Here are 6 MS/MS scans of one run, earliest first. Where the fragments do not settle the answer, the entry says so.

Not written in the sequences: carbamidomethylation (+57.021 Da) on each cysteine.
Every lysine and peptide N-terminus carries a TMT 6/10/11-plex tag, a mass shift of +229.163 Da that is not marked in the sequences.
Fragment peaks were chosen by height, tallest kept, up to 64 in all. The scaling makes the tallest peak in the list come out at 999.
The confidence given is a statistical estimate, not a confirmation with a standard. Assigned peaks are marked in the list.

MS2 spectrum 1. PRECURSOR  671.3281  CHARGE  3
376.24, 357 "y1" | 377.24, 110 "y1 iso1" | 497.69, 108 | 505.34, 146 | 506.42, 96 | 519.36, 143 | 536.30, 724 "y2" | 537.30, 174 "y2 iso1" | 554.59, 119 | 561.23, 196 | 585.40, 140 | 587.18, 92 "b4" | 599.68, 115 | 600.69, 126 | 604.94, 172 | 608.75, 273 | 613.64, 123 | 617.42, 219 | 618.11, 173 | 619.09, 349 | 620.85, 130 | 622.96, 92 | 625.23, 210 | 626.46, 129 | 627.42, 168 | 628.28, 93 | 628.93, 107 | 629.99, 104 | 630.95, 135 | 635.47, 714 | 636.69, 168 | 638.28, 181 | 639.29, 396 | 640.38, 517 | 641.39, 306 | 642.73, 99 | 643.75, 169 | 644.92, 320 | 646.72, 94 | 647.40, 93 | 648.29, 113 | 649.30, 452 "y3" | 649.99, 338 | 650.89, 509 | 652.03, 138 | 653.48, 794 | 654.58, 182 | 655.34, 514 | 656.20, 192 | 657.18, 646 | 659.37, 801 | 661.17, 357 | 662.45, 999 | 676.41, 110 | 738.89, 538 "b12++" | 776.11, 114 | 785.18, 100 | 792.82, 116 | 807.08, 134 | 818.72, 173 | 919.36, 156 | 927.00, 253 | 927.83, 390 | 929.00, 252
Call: AQGTDN[Deamidated]SDQSEICK (confidence 0.35); alternatively AQGTDNSDQ[Deamidated]SEICK (confidence 0.25); alternatively AQ[Deamidated]GTDNSDQSEICK (confidence 0.15)
Positional isomers that this scan does not fully resolve.

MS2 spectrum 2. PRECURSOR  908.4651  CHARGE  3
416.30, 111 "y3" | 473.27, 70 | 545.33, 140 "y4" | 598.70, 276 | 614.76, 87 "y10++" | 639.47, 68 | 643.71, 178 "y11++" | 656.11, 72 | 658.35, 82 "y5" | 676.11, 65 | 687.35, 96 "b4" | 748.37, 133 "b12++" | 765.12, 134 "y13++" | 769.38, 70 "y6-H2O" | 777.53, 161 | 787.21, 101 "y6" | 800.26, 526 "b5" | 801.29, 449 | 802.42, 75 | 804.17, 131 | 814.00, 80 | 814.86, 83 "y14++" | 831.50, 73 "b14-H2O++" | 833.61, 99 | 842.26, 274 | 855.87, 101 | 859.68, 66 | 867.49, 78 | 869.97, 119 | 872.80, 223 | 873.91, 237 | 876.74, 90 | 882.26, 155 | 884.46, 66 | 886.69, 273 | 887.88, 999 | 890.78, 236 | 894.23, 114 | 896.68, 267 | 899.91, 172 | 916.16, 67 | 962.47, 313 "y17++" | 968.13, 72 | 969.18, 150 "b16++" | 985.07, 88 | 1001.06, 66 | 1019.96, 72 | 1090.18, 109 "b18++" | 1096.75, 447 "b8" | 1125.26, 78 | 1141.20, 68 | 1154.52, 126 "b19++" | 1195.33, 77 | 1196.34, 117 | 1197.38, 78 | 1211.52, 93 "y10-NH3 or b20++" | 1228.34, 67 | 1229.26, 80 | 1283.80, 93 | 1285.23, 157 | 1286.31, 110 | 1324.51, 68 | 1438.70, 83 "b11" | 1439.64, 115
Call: QNSQLPAQVQN[Deamidated]GPSQEELEIQR (confidence 0.85); alternatively QNSQLPAQVQ[Deamidated]NGPSQEELEIQR (confidence 0.10)
Positional isomers that this scan does not fully resolve.
PTMs: deamidation on N11
Backbone bonds with an ion: 10 of 21

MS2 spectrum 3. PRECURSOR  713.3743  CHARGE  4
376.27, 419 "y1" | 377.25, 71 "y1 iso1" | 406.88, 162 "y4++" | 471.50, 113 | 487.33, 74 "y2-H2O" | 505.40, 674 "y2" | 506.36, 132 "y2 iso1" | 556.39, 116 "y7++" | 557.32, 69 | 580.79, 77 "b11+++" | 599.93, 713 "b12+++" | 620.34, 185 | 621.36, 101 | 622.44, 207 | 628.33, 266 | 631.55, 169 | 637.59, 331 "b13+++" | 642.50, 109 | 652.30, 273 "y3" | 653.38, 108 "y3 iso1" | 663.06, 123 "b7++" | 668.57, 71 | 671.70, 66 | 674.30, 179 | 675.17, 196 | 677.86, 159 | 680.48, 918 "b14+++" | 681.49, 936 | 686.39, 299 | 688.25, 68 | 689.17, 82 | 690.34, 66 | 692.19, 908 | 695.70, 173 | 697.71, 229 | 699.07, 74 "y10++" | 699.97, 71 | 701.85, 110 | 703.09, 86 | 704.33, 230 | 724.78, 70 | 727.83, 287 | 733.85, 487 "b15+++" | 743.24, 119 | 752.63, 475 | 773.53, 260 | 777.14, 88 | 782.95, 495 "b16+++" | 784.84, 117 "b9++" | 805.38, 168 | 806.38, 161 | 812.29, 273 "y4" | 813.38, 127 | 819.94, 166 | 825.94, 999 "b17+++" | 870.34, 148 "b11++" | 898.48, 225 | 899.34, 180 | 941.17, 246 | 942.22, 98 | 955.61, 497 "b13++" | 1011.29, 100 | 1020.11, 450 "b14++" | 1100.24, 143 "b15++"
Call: KHDIMIQEN[Deamidated]GNGLECFEK (confidence 0.75); alternatively KHDIMIQENGN[Deamidated]GLECFEK (confidence 0.10); alternatively KHDIMIQ[Deamidated]ENGNGLECFEK (confidence 0.10)
Positional isomers that this scan does not fully resolve.

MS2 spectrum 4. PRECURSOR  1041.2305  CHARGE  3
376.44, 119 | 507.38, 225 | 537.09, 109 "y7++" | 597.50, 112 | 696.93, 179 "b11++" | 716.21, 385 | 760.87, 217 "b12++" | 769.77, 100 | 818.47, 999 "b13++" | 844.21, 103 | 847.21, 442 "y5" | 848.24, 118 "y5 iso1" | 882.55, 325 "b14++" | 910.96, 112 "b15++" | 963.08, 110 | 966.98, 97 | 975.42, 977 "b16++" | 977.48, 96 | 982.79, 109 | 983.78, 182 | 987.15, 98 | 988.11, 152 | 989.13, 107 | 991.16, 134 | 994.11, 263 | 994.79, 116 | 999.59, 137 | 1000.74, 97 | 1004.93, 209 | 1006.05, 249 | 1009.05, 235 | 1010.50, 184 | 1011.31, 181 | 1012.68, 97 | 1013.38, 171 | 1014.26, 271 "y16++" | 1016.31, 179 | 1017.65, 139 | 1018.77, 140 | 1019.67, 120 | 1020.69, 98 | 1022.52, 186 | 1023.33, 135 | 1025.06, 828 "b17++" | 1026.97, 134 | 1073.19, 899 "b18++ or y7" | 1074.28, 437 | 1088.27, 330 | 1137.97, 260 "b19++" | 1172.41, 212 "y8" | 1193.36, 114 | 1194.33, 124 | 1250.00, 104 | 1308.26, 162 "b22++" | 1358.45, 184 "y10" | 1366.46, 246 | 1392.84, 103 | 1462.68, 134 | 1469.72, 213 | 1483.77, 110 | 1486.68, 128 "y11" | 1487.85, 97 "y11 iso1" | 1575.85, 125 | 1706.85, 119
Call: VLRPQVTAVAQQN[Deamidated]QGEVPEPQDMK (confidence 0.90)
PTMs: deamidation on N13
Backbone bonds with an ion: 10 of 23
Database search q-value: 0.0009

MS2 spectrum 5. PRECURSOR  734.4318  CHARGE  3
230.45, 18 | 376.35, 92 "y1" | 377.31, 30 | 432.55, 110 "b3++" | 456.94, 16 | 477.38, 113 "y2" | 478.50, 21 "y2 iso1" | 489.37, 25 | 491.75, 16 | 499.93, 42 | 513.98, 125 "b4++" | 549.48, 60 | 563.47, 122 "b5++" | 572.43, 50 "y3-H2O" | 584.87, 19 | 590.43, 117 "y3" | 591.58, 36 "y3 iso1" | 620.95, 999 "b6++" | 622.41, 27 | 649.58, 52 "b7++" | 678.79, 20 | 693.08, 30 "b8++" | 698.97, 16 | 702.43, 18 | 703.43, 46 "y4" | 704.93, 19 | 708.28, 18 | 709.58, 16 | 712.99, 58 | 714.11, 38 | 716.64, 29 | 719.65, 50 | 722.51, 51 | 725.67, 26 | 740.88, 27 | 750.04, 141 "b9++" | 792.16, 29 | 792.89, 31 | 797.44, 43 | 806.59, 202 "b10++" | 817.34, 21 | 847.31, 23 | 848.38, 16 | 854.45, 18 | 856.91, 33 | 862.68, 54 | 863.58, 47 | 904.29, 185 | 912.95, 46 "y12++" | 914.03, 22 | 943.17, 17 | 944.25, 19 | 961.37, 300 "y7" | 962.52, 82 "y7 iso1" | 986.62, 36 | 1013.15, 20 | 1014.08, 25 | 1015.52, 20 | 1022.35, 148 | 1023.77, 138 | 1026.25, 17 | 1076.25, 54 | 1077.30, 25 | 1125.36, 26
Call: FKEYVN[Deamidated]GSNLITK (confidence 0.98)
PTMs: deamidation on N6
Backbone bonds with an ion: 11 of 12
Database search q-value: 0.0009

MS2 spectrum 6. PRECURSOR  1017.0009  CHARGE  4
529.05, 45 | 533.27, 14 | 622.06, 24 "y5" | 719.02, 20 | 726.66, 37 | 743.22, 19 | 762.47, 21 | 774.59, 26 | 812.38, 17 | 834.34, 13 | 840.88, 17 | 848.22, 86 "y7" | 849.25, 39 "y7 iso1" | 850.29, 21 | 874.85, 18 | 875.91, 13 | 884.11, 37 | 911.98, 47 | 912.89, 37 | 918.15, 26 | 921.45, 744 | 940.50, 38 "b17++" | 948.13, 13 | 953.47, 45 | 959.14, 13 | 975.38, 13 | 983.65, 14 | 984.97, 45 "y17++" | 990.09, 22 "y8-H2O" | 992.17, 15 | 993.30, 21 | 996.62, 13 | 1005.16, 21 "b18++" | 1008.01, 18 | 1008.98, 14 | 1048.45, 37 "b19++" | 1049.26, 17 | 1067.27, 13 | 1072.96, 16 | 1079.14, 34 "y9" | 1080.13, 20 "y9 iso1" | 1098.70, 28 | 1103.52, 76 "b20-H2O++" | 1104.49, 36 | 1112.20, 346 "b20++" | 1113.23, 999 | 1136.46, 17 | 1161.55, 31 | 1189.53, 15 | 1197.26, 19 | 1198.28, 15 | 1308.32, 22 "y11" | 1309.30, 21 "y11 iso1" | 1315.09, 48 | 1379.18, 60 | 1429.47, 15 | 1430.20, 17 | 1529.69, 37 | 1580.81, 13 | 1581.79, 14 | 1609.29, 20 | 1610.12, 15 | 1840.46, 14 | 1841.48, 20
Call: AFPQLGGRPGPEGEGSLESQPPPLQTQACPESSCLR at M+1 (confidence 0.55); alternatively AFPQLGGRPGPEGEGSLESQPPPLQ[Deamidated]TQACPESSCLR (confidence 0.10); alternatively AFPQLGGRPGPEGEGSLESQPPPLQTQ[Deamidated]ACPESSCLR (confidence 0.05); alternatively AFPQLGGRPGPEGEGSLESQ[Deamidated]PPPLQTQACPESSCLR (confidence 0.05)

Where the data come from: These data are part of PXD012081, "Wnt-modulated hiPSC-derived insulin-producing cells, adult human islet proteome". Sample: Homo sapiens. Experimental condition: run type: fraction series; material: hiPSC-derived pancreatic endocrine cells and adult pancreatic islets (mixed in TMT pool); extract: basic pH reversed-phase peptide fraction. Enzyme: trypsin. Instrument and fragmentation method: Orbitrap Fusion, CID. Fragments were measured at unit resolution, so match them within 0.5 m/z.